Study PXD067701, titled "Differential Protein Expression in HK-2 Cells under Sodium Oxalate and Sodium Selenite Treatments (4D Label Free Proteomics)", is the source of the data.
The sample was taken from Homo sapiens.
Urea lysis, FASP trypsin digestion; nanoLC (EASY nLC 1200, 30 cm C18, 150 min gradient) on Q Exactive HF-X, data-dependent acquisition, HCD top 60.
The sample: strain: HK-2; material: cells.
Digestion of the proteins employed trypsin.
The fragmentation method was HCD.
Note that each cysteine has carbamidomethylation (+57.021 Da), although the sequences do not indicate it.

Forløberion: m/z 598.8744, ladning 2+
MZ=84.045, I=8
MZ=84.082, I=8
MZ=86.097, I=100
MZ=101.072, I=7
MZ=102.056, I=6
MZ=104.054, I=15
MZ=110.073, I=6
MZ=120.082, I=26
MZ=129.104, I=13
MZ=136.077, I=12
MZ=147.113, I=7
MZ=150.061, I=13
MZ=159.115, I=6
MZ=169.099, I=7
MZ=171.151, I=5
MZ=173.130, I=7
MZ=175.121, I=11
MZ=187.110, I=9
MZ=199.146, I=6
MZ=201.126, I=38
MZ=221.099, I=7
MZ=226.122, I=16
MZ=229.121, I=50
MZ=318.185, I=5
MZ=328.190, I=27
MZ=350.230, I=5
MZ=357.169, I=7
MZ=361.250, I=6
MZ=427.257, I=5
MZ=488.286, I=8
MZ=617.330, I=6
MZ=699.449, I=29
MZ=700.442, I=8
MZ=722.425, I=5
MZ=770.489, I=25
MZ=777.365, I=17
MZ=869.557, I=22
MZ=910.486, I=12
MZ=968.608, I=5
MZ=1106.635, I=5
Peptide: DLVVAPAGITLK [0.99]
PTMs: none
Calculated monoisotopic mass: 1195.7176 Da
Protein match: Inosine-5'-monophosphate dehydrogenase 2 (IMPDH2, P12268)
Taxon: Homo sapiens
Measured neutral mass: 1195.734 Da
Order not shown by the fragments: D1-L2, P6-I9, T10-L11
Assigned peaks: 86.097 immonium L/I | 229.121 b2 | 201.126 a2 | 699.449 y7 | 328.190 b3 | 770.489 y8 | 869.557 y9 | 226.122 internal PAG | 129.104 y1-H2O | 84.082 immonium K-NH3 | 147.113 y1 | 169.099 internal AP | 199.146 internal VV | 361.250 y3 | 350.230 y7²⁺ | 171.151 internal VV-CO | 427.257 b4